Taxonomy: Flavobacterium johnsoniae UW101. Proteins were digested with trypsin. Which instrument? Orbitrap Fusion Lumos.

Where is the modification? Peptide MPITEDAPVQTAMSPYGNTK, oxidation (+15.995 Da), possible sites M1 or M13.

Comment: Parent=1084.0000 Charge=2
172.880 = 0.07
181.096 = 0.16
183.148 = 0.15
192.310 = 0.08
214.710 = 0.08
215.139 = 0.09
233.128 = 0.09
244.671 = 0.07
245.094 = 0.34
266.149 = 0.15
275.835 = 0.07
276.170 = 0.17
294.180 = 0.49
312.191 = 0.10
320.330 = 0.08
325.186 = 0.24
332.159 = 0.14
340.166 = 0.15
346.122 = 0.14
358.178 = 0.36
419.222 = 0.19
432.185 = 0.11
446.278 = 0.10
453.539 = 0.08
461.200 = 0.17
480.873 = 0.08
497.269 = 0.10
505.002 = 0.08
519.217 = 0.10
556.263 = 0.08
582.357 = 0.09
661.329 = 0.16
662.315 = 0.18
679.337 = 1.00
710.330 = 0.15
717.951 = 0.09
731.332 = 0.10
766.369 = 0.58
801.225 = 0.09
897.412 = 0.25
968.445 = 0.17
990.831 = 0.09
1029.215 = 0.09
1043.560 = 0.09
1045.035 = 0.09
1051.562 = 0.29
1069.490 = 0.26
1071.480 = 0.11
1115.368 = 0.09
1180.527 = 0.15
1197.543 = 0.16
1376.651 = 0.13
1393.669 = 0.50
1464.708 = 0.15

Assigned site M1: M(+15.99)PITEDAPVQTAMSPYGNTK. It is M1, and not M13, that fits b2 at 245.094, b3 at 358.178 and y13 at 1393.669.

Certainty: 0.99
Assignments:
  181.096 b2-CH4SO
  215.139 internal-IT
  245.094 b2
  294.180 b3-CH4SO
  312.191 internal-PIT
  325.186 internal-PVQ
  340.166 b3-H2O
  346.122 internal-TED
  358.178 b3
  419.222 y4
  432.185 internal-QTAM
  497.269 internal-PVQTA
  556.263 internal-PITED
  661.329 y6-H2O
  662.315 y6-NH3
  679.337 y6
  710.330 b7-CH4SO
  766.369 y7
  897.412 y8
  968.445 y9
  1069.490 y10
  1180.527 y11-NH3
  1197.543 y11
  1376.651 y13-NH3
  1393.669 y13
  1464.708 y14